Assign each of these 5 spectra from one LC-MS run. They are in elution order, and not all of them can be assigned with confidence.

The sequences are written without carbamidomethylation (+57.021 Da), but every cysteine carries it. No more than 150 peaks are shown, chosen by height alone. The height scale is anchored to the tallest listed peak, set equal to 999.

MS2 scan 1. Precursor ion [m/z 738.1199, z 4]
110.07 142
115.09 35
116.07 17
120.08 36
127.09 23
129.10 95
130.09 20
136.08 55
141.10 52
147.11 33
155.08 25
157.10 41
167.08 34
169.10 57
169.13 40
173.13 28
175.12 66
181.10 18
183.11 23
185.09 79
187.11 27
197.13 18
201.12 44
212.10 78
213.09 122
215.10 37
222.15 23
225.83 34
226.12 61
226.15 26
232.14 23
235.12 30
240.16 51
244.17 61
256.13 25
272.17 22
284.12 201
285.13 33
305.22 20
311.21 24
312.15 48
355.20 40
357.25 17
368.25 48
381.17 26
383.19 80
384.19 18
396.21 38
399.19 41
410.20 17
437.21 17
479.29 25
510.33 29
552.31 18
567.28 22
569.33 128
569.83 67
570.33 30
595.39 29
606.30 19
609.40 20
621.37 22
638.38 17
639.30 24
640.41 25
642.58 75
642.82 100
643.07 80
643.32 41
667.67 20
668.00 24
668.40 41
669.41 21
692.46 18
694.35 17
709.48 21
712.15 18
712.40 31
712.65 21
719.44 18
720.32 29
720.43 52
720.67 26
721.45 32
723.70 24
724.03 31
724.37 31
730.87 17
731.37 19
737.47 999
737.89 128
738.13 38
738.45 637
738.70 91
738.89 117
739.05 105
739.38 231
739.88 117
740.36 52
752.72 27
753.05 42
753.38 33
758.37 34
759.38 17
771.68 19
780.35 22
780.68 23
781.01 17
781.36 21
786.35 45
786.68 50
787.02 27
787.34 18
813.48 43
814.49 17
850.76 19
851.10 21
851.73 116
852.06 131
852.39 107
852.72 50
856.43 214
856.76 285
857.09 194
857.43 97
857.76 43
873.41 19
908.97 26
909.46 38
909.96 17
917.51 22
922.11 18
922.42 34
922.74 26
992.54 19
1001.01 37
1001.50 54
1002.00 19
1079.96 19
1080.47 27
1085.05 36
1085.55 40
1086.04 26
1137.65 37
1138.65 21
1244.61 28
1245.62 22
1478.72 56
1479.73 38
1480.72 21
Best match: VDSVPD(-18.01)VSPAPSPAGIPHGSQTIGNHFQR
Probability: 0.15
Alternatives: VDS(-18.01)VPDVSPAPSPAGIPHGSQTIGNHFQR 0.10; VDSVPDVS(-18.01)PAPSPAGIPHGSQTIGNHFQR 0.10
Explained peaks under the best match: {"175.12": "y1", "758.37": "y6", "1244.61": "y11", "1478.72": "y13", "908.97": "y17^2", "606.30": "y17^3", "1001.01": "y19^2", "667.67": "y19^3", "1085.05": "y21^2", "723.70": "y21^3", "752.72": "y22^3", "215.10": "b2", "694.35": "b7", "781.36": "b8", "730.87": "y13-H2O^2", "284.12": "b3-H2O", "383.19": "b4-H2O", "187.11": "a2", "753.38": "a8", "226.12": "int PAG", "256.13": "int SPA", "355.20": "int VSPA", "381.17": "int SVPD(-18.01)", "399.19": "int DSVP", "410.20": "int PSPAG", "110.07": "immonium H", "120.08": "immonium F", "285.13": "b3-H2O isotope", "384.19": "b4-H2O isotope", "724.03": "y21^3 isotope", "724.37": "y21^3 2nd isotope", "731.37": "y13-H2O^2 isotope", "759.38": "y6 isotope", "909.46": "y17^2 isotope", "909.96": "y17^2 2nd isotope", "1245.62": "y11 isotope", "1479.73": "y13 isotope", "1480.72": "y13 2nd isotope"}

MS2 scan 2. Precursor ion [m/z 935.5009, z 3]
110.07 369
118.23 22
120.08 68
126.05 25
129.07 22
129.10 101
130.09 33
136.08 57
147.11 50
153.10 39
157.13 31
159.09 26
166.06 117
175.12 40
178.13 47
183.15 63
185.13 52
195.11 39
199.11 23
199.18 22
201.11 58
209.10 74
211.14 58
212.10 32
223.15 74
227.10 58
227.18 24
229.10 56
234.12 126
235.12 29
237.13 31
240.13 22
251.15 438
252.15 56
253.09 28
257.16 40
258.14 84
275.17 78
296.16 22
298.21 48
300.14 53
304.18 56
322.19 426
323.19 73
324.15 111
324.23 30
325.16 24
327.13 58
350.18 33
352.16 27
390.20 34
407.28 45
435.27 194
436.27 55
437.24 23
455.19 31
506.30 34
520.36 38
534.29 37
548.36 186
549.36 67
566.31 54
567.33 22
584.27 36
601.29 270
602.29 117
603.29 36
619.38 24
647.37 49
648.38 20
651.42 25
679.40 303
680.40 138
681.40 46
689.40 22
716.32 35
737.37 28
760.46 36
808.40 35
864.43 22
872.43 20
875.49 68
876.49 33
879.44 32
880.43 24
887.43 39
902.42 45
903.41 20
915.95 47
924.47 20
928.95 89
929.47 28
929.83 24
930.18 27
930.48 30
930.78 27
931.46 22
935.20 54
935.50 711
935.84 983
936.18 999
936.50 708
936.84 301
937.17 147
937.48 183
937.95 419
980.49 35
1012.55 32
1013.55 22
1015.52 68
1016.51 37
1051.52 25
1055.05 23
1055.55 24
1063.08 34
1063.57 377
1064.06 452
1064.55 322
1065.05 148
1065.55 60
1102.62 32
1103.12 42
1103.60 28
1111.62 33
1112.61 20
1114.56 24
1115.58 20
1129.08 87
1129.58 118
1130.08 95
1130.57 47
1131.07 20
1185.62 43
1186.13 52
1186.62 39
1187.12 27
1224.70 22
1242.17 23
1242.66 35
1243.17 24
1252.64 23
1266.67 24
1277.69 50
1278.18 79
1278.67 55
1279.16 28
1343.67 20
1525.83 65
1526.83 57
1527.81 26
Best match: LHALLMPPEPIIIN(+0.98)HVISVDPNDQK
Probability: 0.90
Explained peaks: {"147.11": "y1", "275.17": "y2", "390.20": "y3", "601.29": "y5", "716.32": "y6", "902.42": "y8", "1063.57": "y19^2", "1129.08": "y20^2", "1185.62": "y21^2", "1242.17": "y22^2", "1277.69": "y23^2", "251.15": "b2", "322.19": "b3", "435.27": "b4", "548.36": "b5", "679.40": "b6", "1102.62": "b20^2", "129.10": "y1-H2O", "130.09": "y1-NH3", "257.16": "y2-H2O", "258.14": "y2-NH3", "584.27": "y5-NH3", "1055.05": "y19-NH3^2", "304.18": "b3-H2O", "223.15": "a2", "407.28": "a4", "520.36": "a5", "929.83": "precursor-NH3^3", "935.50": "precursor^3", "157.13": "int AL-CO", "183.15": "int PI-CO", "185.13": "int AL", "195.11": "int PP", "199.11": "int PE-CO", "199.18": "int LL-CO", "201.11": "int MP-CO", "209.10": "int HA", "211.14": "int PI", "212.10": "int PN", "227.10": "int PE", "227.18": "int LL", "229.10": "int MP", "237.13": "int HV", "253.09": "int N(+0.98)H", "298.21": "int ALL", "324.15": "int PPE", "324.23": "int PII", "327.13": "int DPN", "352.16": "int N(+0.98)HV", "437.24": "int PEPI", "455.19": "int PNDQ", "534.29": "int PPEPI", "647.37": "int PPEPII", "689.40": "int PIIIN(+0.98)H", "110.07": "immonium H", "252.15": "b2 isotope", "323.19": "b3 isotope", "325.16": "int PPE isotope", "436.27": "b4 isotope", "549.36": "b5 isotope", "648.38": "int PPEPII isotope", "680.40": "b6 isotope", "681.40": "b6 2nd isotope", "903.41": "y8 isotope", "935.84": "precursor^3 isotope", "936.18": "precursor^3 2nd isotope", "1055.55": "y19-NH3^2 isotope", "1064.06": "y19^2 isotope", "1064.55": "y19^2 2nd isotope", "1065.05": "y19^2 3rd isotope", "1103.12": "b20^2 isotope", "1129.58": "y20^2 isotope", "1130.08": "y20^2 2nd isotope", "1130.57": "y20^2 3rd isotope", "1186.13": "y21^2 isotope", "1186.62": "y21^2 2nd isotope", "1187.12": "y21^2 3rd isotope", "1242.66": "y22^2 isotope", "1243.17": "y22^2 2nd isotope", "1278.18": "y23^2 isotope"}

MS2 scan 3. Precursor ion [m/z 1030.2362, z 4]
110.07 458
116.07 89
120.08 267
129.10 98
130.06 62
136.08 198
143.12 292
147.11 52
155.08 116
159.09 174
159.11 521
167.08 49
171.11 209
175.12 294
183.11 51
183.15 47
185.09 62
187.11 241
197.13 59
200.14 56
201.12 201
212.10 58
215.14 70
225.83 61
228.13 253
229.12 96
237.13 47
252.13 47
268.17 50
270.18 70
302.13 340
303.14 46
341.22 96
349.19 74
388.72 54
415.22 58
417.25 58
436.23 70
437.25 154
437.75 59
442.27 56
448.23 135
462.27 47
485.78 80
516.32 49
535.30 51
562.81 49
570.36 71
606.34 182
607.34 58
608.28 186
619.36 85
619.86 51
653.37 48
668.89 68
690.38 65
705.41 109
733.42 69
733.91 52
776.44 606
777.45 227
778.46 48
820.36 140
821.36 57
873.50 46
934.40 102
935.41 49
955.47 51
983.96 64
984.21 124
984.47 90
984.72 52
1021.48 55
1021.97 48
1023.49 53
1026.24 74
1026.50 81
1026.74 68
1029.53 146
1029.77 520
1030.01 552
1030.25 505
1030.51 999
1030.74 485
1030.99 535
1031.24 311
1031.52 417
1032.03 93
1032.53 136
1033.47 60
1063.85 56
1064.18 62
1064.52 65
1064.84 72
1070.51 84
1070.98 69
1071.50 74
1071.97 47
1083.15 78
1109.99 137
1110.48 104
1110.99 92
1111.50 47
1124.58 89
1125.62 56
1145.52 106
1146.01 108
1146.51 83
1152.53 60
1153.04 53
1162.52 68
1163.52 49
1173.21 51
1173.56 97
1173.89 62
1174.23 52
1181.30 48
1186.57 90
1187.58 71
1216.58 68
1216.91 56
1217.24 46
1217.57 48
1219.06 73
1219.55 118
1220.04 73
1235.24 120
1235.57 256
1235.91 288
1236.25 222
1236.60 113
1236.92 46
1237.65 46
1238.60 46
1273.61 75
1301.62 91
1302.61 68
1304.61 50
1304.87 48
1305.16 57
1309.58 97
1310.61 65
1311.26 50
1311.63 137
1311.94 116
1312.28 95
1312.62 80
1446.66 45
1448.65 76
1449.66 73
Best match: SVDLGEDNVTEQTNHIIIPSYASWFDYN(-17.03)CIHVIER
Probability: 0.40
Explained peaks: {"175.12": "y1", "417.25": "y3", "516.32": "y4", "653.37": "y5", "1023.49": "y8", "1186.57": "y9", "1301.62": "y10", "1448.65": "y11", "1021.97": "y16^2", "1063.85": "y26^3", "1173.21": "y29^3", "1235.24": "y31^3", "1311.26": "y33^3", "187.11": "b2", "302.13": "b3", "415.22": "b4", "820.36": "b15^2", "159.11": "a2", "110.07": "immonium H", "120.08": "immonium F", "136.08": "immonium Y", "159.09": "immonium W", "303.14": "b3 isotope", "1064.18": "y26^3 isotope", "1064.52": "y26^3 2nd isotope", "1064.84": "y26^3 3rd isotope", "1187.58": "y9 isotope", "1235.57": "y31^3 isotope", "1235.91": "y31^3 2nd isotope", "1236.25": "y31^3 3rd isotope", "1302.61": "y10 isotope", "1449.66": "y11 isotope"}

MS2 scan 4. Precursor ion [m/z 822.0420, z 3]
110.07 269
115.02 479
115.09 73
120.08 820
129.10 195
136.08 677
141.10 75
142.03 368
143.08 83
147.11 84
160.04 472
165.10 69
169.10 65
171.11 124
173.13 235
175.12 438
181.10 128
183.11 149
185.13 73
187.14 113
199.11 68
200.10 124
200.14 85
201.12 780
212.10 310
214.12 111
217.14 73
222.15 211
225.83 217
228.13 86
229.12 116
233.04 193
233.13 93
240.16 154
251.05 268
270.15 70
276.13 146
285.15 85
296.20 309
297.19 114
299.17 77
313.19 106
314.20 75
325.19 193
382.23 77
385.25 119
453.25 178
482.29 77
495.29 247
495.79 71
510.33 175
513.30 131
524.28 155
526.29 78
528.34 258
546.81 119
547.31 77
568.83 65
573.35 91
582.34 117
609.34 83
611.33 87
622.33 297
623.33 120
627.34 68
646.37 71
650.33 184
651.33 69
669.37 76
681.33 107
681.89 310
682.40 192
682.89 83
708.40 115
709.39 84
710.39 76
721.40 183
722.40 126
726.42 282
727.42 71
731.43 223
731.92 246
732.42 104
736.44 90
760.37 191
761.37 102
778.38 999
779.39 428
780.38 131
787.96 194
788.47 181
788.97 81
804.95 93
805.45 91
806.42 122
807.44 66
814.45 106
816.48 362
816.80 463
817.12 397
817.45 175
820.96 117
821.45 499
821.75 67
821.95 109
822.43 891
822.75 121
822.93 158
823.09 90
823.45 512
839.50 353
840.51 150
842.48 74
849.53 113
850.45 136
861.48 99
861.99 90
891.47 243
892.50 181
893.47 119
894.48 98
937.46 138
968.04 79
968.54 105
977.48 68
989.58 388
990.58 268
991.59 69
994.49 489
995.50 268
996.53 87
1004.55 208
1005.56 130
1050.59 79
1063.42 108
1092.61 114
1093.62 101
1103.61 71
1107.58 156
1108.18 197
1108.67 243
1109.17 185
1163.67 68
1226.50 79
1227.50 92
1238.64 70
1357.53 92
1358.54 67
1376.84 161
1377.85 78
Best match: FQLEDD(-18.01)GEFYMIGSEVGNYLR
Probability: 0.25
Alternatives: FQLED(-18.01)DGEFYMIGSEVGNYLR 0.25; FQLEDDGE(-18.01)FYMIGSEVGNYLR 0.10; FQLE(-18.01)DDGEFYMIGSEVGNYLR 0.10
Explained peaks under the best match: {"175.12": "y1", "622.33": "y5", "721.40": "y6", "850.45": "y7", "937.46": "y8", "994.49": "y9", "1107.58": "y10", "1238.64": "y11", "276.13": "b2", "1063.42": "b9", "1226.50": "b10", "1357.53": "b11", "977.48": "y9-NH3", "120.08": "immonium F", "136.08": "immonium Y", "623.33": "y5 isotope", "722.40": "y6 isotope", "995.50": "y9 isotope", "1227.50": "b10 isotope", "1358.54": "b11 isotope"}

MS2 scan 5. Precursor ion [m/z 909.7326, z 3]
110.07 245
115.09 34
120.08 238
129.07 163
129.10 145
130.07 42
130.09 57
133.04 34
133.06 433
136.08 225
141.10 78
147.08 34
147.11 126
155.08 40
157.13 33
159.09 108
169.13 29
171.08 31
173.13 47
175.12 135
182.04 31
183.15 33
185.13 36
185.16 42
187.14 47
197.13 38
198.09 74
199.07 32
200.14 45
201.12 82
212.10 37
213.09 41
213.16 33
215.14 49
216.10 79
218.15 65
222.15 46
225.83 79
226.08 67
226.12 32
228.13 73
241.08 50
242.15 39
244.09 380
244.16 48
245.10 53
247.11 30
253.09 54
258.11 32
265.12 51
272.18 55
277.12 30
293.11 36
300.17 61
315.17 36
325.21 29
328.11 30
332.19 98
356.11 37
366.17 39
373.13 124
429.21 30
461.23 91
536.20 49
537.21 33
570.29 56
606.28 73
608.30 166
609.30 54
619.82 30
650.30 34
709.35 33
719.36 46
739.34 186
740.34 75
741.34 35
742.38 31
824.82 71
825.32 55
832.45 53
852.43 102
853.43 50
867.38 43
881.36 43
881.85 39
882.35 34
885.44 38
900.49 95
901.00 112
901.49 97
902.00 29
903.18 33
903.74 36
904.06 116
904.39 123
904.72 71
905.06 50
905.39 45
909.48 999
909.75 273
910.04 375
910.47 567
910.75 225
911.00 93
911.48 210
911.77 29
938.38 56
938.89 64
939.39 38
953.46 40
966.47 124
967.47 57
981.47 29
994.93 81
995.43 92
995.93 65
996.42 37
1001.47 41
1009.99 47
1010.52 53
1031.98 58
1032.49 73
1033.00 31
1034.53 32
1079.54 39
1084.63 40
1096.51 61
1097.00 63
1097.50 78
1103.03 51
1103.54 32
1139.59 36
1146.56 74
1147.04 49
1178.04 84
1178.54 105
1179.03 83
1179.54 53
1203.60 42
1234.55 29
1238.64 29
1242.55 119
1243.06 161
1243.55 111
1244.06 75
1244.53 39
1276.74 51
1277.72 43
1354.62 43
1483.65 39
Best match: N(+0.98)QEYETLDHLECDLNLMFENAK
Probability: 0.90
Alternatives: NQ(+0.98)EYETLDHLECDLNLMFENAK 0.10
Explained peaks under the best match: {"147.11": "y1", "218.15": "y2", "332.19": "y3", "461.23": "y4", "608.30": "y5", "739.34": "y6", "852.43": "y7", "966.47": "y8", "1079.54": "y9", "1354.62": "y11", "1483.65": "y12", "981.47": "y16^2", "1031.98": "y17^2", "1096.51": "y18^2", "1178.04": "y19^2", "1242.55": "y20^2", "244.09": "b2", "373.13": "b3", "536.20": "b4", "1244.53": "b10", "824.82": "b13^2", "881.36": "b14^2", "938.38": "b15^2", "994.93": "b16^2", "129.10": "y1-H2O", "130.09": "y1-NH3", "200.14": "y2-H2O", "201.12": "y2-NH3", "315.17": "y3-NH3", "226.08": "b2-H2O", "356.11": "b3-NH3", "216.10": "a2", "903.74": "precursor-H2O^3", "904.06": "precursor-NH3^3", "187.14": "int TL-CO", "197.13": "int TL-H2O", "215.14": "int TL", "228.13": "int LN", "253.09": "int DH", "258.11": "int QE", "265.12": "int EY-CO", "277.12": "int FE", "293.11": "int EY", "366.17": "int LDH", "110.07": "immonium H", "120.08": "immonium F", "133.04": "immonium C(cam)", "136.08": "immonium Y", "245.10": "b2 isotope", "609.30": "y5 isotope", "740.34": "y6 isotope", "825.32": "b13^2 isotope", "853.43": "y7 isotope", "904.39": "precursor-NH3^3 isotope", "904.72": "precursor-NH3^3 2nd isotope", "905.06": "precursor-NH3^3 3rd isotope", "995.43": "b16^2 isotope", "995.93": "b16^2 2nd isotope", "1032.49": "y17^2 isotope", "1033.00": "y17^2 2nd isotope", "1097.00": "y18^2 isotope", "1097.50": "y18^2 2nd isotope", "1178.54": "y19^2 isotope", "1243.06": "y20^2 isotope", "1243.55": "y20^2 2nd isotope", "1244.06": "y20^2 3rd isotope"}

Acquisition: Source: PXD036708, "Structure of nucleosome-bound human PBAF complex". The biological material was derived from Homo sapiens. Structural study of the recombinant 13-subunit human PBAF chromatin remodeling complex bound to an in vitro acetylated nucleosome in the ADP-BeF3 state. Cross-linking mass spectrometry of the PBAF-nucleosome complex supported cryo-EM model building; the three runs are repeat injections of one cross-linked sample. Proteins were proteolysed with trypsin. Instrument: Q Exactive; fragmentation: HCD.